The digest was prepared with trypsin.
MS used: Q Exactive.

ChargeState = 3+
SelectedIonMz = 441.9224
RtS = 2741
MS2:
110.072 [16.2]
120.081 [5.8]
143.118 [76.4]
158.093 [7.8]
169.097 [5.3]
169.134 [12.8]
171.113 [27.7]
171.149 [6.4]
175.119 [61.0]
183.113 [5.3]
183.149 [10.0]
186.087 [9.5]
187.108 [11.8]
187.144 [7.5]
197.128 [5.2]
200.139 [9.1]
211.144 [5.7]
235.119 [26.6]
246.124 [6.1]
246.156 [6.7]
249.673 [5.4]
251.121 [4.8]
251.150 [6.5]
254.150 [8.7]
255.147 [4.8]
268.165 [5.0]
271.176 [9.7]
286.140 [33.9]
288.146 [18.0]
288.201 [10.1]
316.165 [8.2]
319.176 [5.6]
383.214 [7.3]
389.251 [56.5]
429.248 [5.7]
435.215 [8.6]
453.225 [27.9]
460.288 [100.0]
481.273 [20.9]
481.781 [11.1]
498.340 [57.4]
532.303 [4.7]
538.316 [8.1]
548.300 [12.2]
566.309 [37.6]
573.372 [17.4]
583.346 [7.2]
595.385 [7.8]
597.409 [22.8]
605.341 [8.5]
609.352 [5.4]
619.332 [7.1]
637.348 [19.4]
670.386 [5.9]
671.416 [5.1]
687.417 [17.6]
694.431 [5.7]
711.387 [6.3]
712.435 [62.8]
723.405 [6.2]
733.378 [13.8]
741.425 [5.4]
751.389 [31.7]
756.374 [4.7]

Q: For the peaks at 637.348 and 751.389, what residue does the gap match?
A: The residue matching the gap of 114.041 is asparagine (N), residue mass 114.043.

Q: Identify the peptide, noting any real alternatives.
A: HPAFLANIATLR (confidence 0.99)

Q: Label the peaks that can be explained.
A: 175.119: y1 | 288.201: y2 | 389.251: y3 | 460.288: y4 | 573.372: y5 | 687.417: y6 | 235.119: b2 | 453.225: b4 | 566.309: b5 | 637.348: b6 | 319.176: b6^2 | 751.389: b7 | 158.093: y1-NH3 | 271.176: y2-NH3 | 670.386: y6-NH3 | 741.425: y7-NH3 | 288.146: b3-H2O | 435.215: b4-H2O | 548.300: b5-H2O | 619.332: b6-H2O | 733.378: b7-H2O | 538.316: a5 | 609.352: a6 | 169.097: internal PA | 186.087: internal AN | 316.165: internal PAF | 429.248: internal PAFL | 110.072: imm(H) | 120.081: imm(F)

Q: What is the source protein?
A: Flavoprotein domain-containing protein (FRAAL5517, Q0REG0), residues 130 to 141.

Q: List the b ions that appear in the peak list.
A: b2, b4, b5, b6 and b7.

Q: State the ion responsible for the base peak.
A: m/z 460.288 is due to y4, that is, the last 4 residues (ATLR), charge 1+.